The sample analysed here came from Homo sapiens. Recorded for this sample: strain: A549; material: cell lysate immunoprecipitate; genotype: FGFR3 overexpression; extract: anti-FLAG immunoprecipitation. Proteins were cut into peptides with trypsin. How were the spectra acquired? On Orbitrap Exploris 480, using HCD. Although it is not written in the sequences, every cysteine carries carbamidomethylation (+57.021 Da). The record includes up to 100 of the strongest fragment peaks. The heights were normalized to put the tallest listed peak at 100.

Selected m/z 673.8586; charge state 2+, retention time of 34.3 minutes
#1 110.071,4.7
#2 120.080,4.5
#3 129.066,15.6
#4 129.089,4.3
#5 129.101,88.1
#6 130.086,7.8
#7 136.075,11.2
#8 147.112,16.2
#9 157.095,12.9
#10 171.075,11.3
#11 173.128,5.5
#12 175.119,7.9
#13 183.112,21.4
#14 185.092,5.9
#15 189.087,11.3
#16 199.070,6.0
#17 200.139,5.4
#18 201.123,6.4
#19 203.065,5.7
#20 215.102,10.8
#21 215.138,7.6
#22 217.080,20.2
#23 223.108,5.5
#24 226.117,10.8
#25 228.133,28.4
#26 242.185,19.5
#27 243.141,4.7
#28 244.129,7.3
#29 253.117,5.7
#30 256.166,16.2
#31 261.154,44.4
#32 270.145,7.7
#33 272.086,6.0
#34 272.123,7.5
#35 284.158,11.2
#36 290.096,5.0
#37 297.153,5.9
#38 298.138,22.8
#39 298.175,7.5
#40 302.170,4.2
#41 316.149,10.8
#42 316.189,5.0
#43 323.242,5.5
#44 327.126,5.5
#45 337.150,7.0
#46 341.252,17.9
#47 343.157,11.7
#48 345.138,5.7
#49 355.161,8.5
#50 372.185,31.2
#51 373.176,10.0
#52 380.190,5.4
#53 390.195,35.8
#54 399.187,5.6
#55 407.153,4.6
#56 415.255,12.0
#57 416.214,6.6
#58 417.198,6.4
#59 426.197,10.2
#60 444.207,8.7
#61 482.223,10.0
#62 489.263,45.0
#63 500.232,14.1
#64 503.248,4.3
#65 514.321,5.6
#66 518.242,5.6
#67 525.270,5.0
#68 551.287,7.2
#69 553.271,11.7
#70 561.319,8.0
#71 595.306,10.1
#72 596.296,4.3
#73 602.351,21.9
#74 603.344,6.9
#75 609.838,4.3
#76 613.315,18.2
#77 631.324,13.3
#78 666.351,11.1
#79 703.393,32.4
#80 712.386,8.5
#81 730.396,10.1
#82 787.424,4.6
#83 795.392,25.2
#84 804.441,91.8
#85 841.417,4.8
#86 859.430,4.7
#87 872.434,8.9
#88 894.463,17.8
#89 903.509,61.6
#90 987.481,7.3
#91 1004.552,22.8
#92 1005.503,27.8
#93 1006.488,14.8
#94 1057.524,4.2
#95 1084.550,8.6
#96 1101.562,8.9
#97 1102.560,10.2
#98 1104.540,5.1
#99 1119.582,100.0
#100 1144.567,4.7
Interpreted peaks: 147.11 -> y1 +K, 261.15 -> y2 +N, 390.20 -> y3 +E, 489.26 -> y4 +V, 602.35 -> y5 +L, 703.39 -> y6 +T, 804.44 -> y7 +T, 903.51 -> y8 +V, 1004.55 -> y9 +T, 1119.58 -> y10 +N(deam), 129.07 -> b2 +AG, 228.13 -> b3 +V, 343.16 -> b4 +N(deam), 444.21 -> b5 +T, 129.10 -> y1-H2O, 130.09 -> y1-NH3, 244.13 -> y2-NH3, 372.19 -> y3-H2O, 1101.56 -> y10-H2O, 1102.56 -> y10-NH3, 551.29 -> y10-H2O++, 426.20 -> b5-H2O, 841.42 -> b9-NH3, 200.14 -> a3, 416.21 -> a5, 157.10 -> internal GV, 173.13 -> internal TV-CO, 183.11 -> internal TV-H2O, 189.09 -> internal N(deam)T-CO, 199.07 -> internal N(deam)T-H2O, 201.12 -> internal TV, 215.10 -> internal VN(deam), 215.14 -> internal TL, 217.08 -> internal N(deam)T, 272.12 -> internal GVN(deam), 284.16 -> internal TVT-H2O, 298.14 -> internal VN(deam)T-H2O, 302.17 -> internal TVT, 316.15 -> internal VN(deam)T, 415.26 -> internal VTTL, 417.20 -> internal N(deam)TVT
Call: AGVN(deam)TVTTLVENK
Probability correct: 0.99
Mods: deamidation on N4
Formula: C57H99N15O22
Monoisotopic mass: 1345.7089 Da
Precursor mass error: -4.6 ppm
Share of listed intensity explained: 64%
Bonds covered: 11 of 12
Organism: Homo sapiens